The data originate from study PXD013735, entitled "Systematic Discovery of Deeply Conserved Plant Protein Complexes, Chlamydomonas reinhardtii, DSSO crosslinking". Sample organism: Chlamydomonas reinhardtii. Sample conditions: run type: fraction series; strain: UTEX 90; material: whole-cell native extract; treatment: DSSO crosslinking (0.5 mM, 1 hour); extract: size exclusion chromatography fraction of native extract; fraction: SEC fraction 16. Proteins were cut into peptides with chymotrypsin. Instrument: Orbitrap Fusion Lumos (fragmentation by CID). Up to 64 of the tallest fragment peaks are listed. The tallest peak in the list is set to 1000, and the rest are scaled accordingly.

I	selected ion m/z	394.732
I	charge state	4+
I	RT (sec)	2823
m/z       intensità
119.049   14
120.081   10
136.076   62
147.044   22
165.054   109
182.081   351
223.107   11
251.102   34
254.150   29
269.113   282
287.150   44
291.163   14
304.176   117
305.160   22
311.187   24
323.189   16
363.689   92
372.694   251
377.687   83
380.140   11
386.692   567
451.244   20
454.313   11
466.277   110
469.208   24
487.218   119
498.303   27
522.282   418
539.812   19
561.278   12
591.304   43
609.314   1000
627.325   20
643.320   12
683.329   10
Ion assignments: 182.081 y1+ +Y | 466.277 y8++ | 311.187 y8+++ | 539.812 y9++ +F | 498.303 b5+ | 323.189 b6++ +F | 120.081 b3-H2O++ | 136.076 imm. Y
Peptide matches:
1) KAGLQFPVGRIARY	outside chance
Neutral mass: 1574.899 Da